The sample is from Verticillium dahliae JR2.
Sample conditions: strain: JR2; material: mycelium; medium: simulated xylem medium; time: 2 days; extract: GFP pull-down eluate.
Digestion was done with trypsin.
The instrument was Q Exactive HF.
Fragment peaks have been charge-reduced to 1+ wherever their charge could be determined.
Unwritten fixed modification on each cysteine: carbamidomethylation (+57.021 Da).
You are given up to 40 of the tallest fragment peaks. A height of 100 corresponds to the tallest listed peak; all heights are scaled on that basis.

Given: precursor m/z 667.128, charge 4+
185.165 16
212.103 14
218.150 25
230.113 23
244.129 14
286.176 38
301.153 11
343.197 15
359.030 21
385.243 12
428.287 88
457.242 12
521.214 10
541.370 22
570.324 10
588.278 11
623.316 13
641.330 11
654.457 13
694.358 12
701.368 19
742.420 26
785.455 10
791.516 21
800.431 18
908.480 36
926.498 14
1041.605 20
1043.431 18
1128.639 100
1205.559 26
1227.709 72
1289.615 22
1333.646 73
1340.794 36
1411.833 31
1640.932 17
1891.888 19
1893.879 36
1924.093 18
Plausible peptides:
* TAIVDKNPSVASAALVSSYHLLPIAK - 99%
Elemental formula: C121H201N31O36; Matched intensity: 67%; Bonds covered: 16 of 25; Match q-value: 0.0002
Marked peaks:
m/z 218.150: y2
m/z 428.287: y4
m/z 541.370: y5
m/z 654.457: y6
m/z 791.516: y7
m/z 1041.605: y9
m/z 1128.639: y10
m/z 1227.709: y11
m/z 1340.794: y12
m/z 1411.833: y13
m/z 785.455: y15 2+
m/z 1640.932: y16
m/z 1924.093: y19
m/z 286.176: b3
m/z 385.243: b4
m/z 742.420: b7
m/z 926.498: b9
m/z 908.480: b9-H2O
m/z 212.103: internal-NP
m/z 230.113: internal-ASA
m/z 244.129: internal-DK
m/z 301.153: internal-ASAA
m/z 343.197: internal-VDK
m/z 457.242: internal-VDKN